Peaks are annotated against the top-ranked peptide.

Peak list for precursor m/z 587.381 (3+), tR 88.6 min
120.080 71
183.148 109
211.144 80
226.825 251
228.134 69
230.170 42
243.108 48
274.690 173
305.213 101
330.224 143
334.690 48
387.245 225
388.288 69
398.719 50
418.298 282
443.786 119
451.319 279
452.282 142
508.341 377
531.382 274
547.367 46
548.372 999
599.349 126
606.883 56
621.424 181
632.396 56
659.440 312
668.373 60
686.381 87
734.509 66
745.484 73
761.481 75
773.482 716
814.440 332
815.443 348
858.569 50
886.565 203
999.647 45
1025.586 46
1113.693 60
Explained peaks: y1+ +K[+304.2071] = 451.319, y2+ +P = 548.372, y2++ = 274.690, y4+ +NV = 761.481, b1+ +[+304.2071]-L = 418.298, b2+ +L = 531.382, b3+ +Q = 659.440, b4+ +N = 773.482, b5+ +L = 886.565, b6+ +L = 999.647, b7+ +N = 1113.693, a4+ = 745.484, a5+ = 858.569, internal NL = 228.134, internal QN = 243.108, tag ion = 305.213
Candidate: [+304.2071]-LLQNLLNVPK[+304.2071] 0.99
Modifications: a TMTpro tag on the N-terminus and a TMTpro tag on K10 | Molecular formula: C69[13C]14H144N16[15N]4O20 | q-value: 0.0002 | Precursor neutral mass: 1759.121 Da

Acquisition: The protein sample was treated with trypsin for digestion. The mass spectrometer was Orbitrap Fusion Lumos.